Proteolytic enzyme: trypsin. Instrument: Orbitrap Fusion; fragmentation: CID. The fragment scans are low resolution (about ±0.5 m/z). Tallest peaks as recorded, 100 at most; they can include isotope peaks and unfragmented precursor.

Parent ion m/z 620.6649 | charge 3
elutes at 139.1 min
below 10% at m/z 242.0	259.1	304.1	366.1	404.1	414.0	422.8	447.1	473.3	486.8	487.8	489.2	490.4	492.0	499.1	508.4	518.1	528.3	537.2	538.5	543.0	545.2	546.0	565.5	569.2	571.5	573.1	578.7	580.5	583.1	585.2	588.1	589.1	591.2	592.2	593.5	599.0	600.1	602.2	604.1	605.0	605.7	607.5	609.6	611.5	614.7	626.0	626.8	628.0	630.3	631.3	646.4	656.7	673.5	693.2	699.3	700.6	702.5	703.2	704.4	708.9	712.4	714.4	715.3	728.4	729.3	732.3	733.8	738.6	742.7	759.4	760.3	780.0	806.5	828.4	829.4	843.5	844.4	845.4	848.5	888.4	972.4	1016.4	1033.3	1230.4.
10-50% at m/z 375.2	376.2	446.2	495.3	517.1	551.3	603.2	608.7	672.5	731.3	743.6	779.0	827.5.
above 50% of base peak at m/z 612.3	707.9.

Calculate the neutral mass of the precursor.
1858.973 Da; that is (m/z − 1.00728) times 3.

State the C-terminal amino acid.
Arginine (R)

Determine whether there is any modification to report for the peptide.
Affirmative: a TMT 6/10/11-plex tag on the N-terminus.

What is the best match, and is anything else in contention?
[+229.1629]-EMIQLQEELAAAER
Confidence: confident
Lower-ranked matches: -

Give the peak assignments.
304.1 y2 | 375.2 y3 | 422.8 b5^2 | 446.2 y4 | 447.1 y4+i | 517.1 y5 | 518.1 y5+i | 551.3 b7^2 | 603.2 b3 | 604.1 b3+i | 612.3 y6-18 | 614.7 prec-18^3 | 630.3 y6 | 631.3 y6+i | 672.5 b9^2 | 707.9 b10^2 | 731.3 b4 | 732.3 b4+i | 743.6 b11^2 | 759.4 y7 | 760.3 y7+i | 779.0 b12^2 | 827.5 b5-17 | 828.4 b5-17+i | 888.4 y8 | 972.4 b6 | 1016.4 y9